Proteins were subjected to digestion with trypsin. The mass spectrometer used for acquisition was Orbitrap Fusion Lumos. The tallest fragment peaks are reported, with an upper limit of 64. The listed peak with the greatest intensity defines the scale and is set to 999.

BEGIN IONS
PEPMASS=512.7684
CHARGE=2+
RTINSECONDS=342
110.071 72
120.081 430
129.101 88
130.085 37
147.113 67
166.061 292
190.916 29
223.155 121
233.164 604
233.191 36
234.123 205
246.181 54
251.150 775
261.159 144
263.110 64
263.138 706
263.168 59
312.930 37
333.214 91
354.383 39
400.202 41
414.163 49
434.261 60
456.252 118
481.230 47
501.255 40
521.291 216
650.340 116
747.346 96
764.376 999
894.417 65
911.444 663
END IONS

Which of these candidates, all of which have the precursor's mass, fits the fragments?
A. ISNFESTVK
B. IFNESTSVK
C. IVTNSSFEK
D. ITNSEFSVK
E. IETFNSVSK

B

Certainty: almost certain, 99%
Fragment matches:
y1 147.113
y2 246.181
y3 333.214
y4 434.261
y5 521.291
y6 650.340
y7 764.376
y8 911.444
b2 261.159
y1-H2O 129.101
y1-NH3 130.085
y7-NH3 747.346
y8-NH3 894.417
a2 233.164
imm(F) 120.081